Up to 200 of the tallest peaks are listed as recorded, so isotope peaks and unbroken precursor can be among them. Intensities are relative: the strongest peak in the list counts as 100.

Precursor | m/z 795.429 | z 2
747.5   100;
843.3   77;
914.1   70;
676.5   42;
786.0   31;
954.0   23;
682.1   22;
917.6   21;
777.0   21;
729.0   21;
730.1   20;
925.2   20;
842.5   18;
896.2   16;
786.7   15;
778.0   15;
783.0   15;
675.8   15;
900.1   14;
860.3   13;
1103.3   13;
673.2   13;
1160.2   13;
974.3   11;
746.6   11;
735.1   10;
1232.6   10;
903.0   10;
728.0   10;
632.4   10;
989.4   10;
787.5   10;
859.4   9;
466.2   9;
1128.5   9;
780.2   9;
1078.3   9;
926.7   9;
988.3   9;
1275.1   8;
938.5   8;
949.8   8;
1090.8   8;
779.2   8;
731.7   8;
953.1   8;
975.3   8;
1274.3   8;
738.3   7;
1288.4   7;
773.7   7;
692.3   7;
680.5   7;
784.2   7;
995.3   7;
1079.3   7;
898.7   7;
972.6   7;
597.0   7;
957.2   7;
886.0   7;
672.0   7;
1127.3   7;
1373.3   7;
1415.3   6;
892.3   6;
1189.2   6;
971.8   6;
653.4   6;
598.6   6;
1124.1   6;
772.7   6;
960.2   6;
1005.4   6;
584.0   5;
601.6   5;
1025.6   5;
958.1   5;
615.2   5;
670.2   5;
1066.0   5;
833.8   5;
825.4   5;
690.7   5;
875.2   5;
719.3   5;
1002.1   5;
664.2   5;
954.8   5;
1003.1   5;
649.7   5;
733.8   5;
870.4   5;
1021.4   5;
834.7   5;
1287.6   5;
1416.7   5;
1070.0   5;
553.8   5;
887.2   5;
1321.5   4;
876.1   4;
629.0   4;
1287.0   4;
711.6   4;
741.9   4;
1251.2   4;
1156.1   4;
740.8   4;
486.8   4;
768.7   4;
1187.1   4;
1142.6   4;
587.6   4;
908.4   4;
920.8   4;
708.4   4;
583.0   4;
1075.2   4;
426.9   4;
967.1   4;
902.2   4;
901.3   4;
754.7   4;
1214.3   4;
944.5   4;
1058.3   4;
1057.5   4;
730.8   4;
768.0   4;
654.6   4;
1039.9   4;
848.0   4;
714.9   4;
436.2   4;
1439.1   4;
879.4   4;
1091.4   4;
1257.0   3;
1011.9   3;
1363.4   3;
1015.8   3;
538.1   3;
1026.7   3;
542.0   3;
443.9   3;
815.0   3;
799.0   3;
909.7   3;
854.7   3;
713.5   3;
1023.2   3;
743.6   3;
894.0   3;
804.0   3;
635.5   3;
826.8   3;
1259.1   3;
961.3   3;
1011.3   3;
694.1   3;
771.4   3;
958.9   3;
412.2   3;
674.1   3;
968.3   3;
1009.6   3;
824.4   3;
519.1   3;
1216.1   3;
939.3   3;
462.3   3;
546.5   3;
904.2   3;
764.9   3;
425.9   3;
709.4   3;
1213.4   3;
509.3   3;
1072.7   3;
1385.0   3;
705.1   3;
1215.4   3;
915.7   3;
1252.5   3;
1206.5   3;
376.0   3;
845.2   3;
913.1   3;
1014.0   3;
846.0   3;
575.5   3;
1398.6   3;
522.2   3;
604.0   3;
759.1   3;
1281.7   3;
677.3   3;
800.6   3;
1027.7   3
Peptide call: ILMEDAGIAPLYQR (very strong)
Modified residues: none
Chemical formula: C71H116N18O21S
Monoisotopic mass: 1588.8283 Da
Share of listed intensity explained: 28%
Bonds covered: 10 of 13
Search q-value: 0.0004
Protein match: Oligopeptide transport system substrate-binding protein (C8U37_10833, A0A2T5IKW5)
Taxon: Trichococcus patagoniensis
Neutral mass: 1588.843 Da
Explained peaks:
mz,ion
466.2,y3
673.2,b6
674.1,b6 iso1
676.5,y5
747.5,y6
786.0,parent-H2O^2
843.3,b8
860.3,y7
896.2,b9-H2O
914.1,b9
988.3,y9
1011.3,b10
1103.3,y10
1232.6,y11
1287.6,b12

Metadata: The origin of the sample is Trichococcus patagoniensis. The sample: strain: DSM 18806T; material: cells; treatment: growth at 0 °C; extract: French press lysate, in-gel tryptic digest; fraction: gel slice b. The enzyme used for digestion was trypsin. The mass spectrometer used was LTQ Orbitrap, with CID as the fragmentation method. Low-resolution MS/MS; allow 0.5 m/z on fragment masses.